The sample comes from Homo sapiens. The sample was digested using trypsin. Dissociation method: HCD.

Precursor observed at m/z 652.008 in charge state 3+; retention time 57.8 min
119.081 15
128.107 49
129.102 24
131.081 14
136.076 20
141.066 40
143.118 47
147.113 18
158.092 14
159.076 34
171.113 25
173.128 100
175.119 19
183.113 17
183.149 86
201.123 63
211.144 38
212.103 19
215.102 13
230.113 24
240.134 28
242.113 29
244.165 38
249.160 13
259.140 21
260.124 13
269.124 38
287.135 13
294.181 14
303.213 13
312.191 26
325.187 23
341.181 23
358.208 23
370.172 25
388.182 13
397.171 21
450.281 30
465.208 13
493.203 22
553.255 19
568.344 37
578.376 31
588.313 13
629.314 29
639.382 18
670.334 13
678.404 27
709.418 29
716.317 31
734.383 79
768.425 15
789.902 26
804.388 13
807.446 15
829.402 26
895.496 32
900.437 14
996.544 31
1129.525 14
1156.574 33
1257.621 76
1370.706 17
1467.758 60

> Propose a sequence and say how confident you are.
VTGTQPITC[+57.0215]TWMKFRK
Chance of being right: 99%

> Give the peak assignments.
y(1)-H2O = 129.102 | int. TG-CO = 131.081 | int. TG-H2O = 141.066 | y(1) = 147.113 | int. TG = 159.076 | a(2) = 173.128 | b(2)-H2O = 183.113 | int. PI-CO = 183.149 | b(2) = 201.123 | int. PI = 211.144 | int. TQ-H2O = 212.103 | int. TQ = 230.113 | b(3)-H2O = 240.134 | int. TGT-H2O = 242.113 | int. TGT = 260.124 | int. GTQ-H2O = 269.124 | int. GTQ = 287.135 | int. PIT-H2O = 294.181 | y(2) = 303.213 | int. PIT = 312.191 | b(4)-H2O = 341.181 | int. TGTQ = 388.182 | y(3) = 450.281 | y(4) = 578.376 | y(9)^2 = 629.314 | y(5) = 709.418 | y(11)^2 = 734.383 | y(12)-NH3^2 = 789.902 | y(6) = 895.496 | y(7) = 996.544 | y(8) = 1156.574 | y(9) = 1257.621 | y(10) = 1370.706 | y(11) = 1467.758